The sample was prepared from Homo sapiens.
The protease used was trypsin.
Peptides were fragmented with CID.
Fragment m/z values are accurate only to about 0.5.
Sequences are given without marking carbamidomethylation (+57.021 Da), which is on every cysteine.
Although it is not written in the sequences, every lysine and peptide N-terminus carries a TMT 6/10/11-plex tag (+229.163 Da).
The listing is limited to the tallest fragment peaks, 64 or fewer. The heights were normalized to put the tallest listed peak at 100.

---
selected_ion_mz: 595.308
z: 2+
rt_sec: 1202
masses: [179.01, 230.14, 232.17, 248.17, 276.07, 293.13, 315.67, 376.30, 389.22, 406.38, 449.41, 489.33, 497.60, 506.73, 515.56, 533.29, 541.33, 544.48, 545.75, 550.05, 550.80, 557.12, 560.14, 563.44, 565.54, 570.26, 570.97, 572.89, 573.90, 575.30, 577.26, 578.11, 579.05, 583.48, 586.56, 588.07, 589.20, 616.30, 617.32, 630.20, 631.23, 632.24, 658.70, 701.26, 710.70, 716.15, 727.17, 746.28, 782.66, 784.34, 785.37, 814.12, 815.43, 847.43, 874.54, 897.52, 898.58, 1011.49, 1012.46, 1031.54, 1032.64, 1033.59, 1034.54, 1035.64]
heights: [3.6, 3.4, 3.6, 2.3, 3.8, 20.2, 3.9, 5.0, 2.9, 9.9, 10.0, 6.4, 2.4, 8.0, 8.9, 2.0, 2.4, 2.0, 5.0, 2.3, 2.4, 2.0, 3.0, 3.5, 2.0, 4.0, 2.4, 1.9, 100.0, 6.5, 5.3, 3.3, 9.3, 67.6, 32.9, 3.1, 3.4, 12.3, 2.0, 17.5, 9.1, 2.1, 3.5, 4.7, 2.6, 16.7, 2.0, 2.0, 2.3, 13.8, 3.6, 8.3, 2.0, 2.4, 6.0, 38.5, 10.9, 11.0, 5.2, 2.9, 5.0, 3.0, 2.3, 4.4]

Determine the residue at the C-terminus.
Cysteine (C).

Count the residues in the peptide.
Length: 8 residues.

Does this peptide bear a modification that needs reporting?
Modifications to report: none.

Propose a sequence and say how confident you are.
* ENTPLLNC, 0.90

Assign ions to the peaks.
y1 179.01 | y2-NH3 276.07 | y2 293.13 | y3-NH3 389.22 | y3 406.38 | b3-NH3 557.12 | precursor-H2O 2+ 586.56 | y5 616.30 | y5 iso1 617.32 | b5 784.34 | b5 iso1 785.37 | b6 897.52 | b6 iso1 898.58 | b7 1011.49 | b7 iso1 1012.46

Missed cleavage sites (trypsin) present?
Missed sites: 0.

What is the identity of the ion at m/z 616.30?
The peak at m/z 616.30 is assigned to y5, which represents the last 5 residues (PLLNC), charge 1+.

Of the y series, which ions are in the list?
y1, y2, y3 and y5.